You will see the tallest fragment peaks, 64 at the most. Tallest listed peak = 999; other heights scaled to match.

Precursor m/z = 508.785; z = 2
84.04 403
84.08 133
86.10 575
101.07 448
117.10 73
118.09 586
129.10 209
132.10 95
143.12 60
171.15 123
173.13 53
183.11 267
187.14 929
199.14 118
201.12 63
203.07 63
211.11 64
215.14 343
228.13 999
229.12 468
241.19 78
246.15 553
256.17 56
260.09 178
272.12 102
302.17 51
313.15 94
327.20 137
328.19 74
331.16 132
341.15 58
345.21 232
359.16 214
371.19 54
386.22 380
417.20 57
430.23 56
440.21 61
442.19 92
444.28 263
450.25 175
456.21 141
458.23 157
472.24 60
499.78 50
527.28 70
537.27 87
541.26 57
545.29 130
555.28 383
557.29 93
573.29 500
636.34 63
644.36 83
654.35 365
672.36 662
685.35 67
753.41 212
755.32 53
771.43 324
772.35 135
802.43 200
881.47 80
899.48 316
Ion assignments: 118.09 = y1; 246.15 = y2; 345.21 = y3; 444.28 = y4; 802.43 = y8; 215.14 = b2; 302.17 = b3; 417.20 = b4; 573.29 = b6; 672.36 = b7; 771.43 = b8; 899.48 = b9; 228.13 = y2-H2O; 229.12 = y2-NH3; 327.20 = y3-H2O; 328.19 = y3-NH3; 456.21 = b5-H2O; 555.28 = b6-H2O; 654.35 = b7-H2O; 753.41 = b8-H2O; 881.47 = b9-H2O; 187.14 = a2; 545.29 = a6; 644.36 = a7; 499.78 = prec-H2O++; 171.15 = internal VV-CO; 173.13 = internal LS-CO; 183.11 = internal LS-H2O; 199.14 = internal VV; 201.12 = internal LS; 203.07 = internal SD; 256.17 = internal GVV; 260.09 = internal SDG; 272.12 = internal DGV; 359.16 = internal SDGV; 371.19 = internal DGVV; 84.04 = imm(Q-NH3); 86.10 = imm(L/I); 101.07 = imm(Q)
Peptide matches: {"TLSDGVVVQV": "99%"}
Modified residues: none
Formula: C44H77N11O16
Calculated mass: 1015.5550 Da
Backbone bonds with an ion: 7 of 9
Source protein: Ras GTPase-activating protein-binding protein 2 (G3BP2, Q9UN86)
Protein positions: 85-94
Species: Homo sapiens
Residues whose order the peaks leave open: T1-L2, G5-V6

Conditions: The analysed material came from Homo sapiens. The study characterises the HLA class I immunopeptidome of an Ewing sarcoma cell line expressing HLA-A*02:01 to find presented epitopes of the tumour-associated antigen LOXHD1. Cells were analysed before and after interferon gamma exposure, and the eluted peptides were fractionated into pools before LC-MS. Sample conditions: run type: fraction series; strain: SK-N-MC expressing HLA-A*02:01; material: cells; health: Ewing sarcoma; treatment: interferon gamma; dose: 100 IU/mL; time: 24 h; extract: HLA class I peptides (bb7.2 immunoprecipitation); fraction: 9. Note that the peptides were measured with no protease digestion. Instrument: Orbitrap Fusion, HCD.